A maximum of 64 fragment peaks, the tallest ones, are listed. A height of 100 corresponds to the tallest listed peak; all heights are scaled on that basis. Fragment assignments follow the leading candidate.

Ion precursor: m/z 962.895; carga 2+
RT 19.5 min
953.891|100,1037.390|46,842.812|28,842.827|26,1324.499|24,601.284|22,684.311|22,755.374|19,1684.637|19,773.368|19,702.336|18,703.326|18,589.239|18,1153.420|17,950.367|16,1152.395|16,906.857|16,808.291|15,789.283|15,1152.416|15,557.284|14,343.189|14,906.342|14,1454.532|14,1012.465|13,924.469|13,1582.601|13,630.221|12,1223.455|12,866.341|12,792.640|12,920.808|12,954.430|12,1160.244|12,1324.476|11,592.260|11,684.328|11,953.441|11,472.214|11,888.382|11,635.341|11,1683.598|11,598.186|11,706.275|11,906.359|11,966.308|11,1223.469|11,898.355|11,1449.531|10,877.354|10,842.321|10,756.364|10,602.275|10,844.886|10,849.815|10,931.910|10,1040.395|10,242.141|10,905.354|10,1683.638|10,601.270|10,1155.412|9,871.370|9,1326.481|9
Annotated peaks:
601.284 b5
684.328 b6-H2O
702.336 b6
773.368 b7
842.321 y15++
871.370 b8-NH3
888.382 b8
906.359 y16++
906.857 y16++ isotope
950.367 y8
953.891 precursor-H2O++
1037.390 y9
1152.416 y10
1153.420 y10 isotope
1223.455 y11
1324.499 y12
1449.531 b13
1582.601 y14
1683.638 y15
1684.637 y15 isotope
Ranking:
1) LQTEETADSDEDDEEAK	0.99
PTMs: none; Chemical formula: C75H117N19O40; Calculated monoisotopic mass: 1923.7705 Da; Matched intensity: 42%; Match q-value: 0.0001; Measured neutral mass: 1923.775 Da; Order taken from the database: D10-D13, E14-K17

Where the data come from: Sample from Candidatus Lokiarchaeum ossiferum. Sample conditions: material: formaldehyde-crosslinked cell lysate; treatment: anti-Lokiactin antibody pull-down; extract: immunoprecipitation, on-bead digest. Protease: trypsin. Source instrument: timsTOF HT.